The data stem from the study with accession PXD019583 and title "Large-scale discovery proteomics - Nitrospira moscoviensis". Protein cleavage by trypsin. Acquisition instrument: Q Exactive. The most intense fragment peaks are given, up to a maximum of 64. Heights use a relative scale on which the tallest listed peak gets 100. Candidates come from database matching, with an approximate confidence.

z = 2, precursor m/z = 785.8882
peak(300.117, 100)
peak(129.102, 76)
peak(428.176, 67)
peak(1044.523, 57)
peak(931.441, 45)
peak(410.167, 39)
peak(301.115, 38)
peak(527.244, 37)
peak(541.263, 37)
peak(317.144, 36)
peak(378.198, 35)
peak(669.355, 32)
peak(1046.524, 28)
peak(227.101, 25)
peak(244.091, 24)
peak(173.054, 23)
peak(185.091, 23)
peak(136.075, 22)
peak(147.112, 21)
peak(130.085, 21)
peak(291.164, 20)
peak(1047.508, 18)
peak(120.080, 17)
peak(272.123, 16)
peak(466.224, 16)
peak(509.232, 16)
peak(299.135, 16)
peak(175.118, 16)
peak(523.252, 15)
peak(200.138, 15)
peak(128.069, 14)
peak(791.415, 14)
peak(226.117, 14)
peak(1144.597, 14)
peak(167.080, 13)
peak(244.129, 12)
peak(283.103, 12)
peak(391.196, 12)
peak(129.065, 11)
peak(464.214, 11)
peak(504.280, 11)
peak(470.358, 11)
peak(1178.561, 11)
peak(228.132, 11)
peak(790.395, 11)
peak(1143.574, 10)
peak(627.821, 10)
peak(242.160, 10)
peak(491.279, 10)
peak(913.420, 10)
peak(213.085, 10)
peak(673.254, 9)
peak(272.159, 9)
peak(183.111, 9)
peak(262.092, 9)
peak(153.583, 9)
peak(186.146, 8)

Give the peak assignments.
120.080 -> immonium F, 128.069 -> b1, 129.102 -> y1-H2O, 130.085 -> y1-NH3, 136.075 -> immonium Y, 147.112 -> y1, 167.080 -> b2-H2O, 173.054 -> int GD, 185.091 -> b2, 200.138 -> int QV-CO, 228.132 -> int QV, 244.091 -> int DQ, 244.129 -> int DK, 272.123 -> a3, 291.164 -> y3, 300.117 -> b3, 378.198 -> y4, 391.196 -> int FDK, 410.167 -> b4-H2O, 428.176 -> b4, 466.224 -> y8²⁺, 504.280 -> int LFDK, 509.232 -> b5-H2O, 523.252 -> y5-H2O, 527.244 -> b5, 541.263 -> y5, 627.821 -> y11-NH3²⁺, 669.355 -> y6, 913.420 -> y8-H2O, 931.441 -> y8, 1044.523 -> y9

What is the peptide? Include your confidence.
(fo)-VGDQVLFDKYSGSK (0.85); or other (0.15)

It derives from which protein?
Co-chaperonin GroES (groS, A0A0K2GAU8), residues 64 to 77.

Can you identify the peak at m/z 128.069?
mz=128.069; ion=b1; description=the first residue (V), charge 1+

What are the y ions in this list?
y1, y3, y4, y5, y6, y8 and y9.

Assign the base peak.
m/z 300.117 is assigned as b3, that is, the first 3 residues (VGD), charge 1+.